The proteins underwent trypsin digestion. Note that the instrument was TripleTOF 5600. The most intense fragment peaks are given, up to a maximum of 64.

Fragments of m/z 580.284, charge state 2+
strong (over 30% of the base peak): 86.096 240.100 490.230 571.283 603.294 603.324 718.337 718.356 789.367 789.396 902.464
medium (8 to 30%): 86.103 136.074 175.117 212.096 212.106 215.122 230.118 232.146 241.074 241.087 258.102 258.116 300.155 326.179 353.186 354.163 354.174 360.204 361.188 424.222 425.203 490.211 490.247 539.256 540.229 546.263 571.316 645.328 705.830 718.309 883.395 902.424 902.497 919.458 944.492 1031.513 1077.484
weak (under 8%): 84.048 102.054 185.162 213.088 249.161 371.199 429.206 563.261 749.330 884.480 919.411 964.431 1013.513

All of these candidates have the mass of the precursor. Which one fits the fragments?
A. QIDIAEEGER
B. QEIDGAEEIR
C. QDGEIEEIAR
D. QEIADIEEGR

D
The b and y ion matches total 4 for A, 5 for B, 2 for C and 8 for D.

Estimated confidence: firm
Annotated peaks: precursor-18^2+ (571.28), y8 (902.46), y7 (789.37), y5 (603.32), y6 (718.34), y4 (490.23), imm. L/I (86.10), b2-18 (240.10), y2 (232.15), internal-IAD (300.16), y3 (361.19), b5-18 (539.26), b3-18 (353.19), y9 (1031.51), a2 (230.12), b4-17 (425.20), b2-17 (241.09), b3-17 (354.16), b4-18 (424.22), b5-17 (540.23), y1 (175.12), y9-18 (1013.51), b3 (371.20)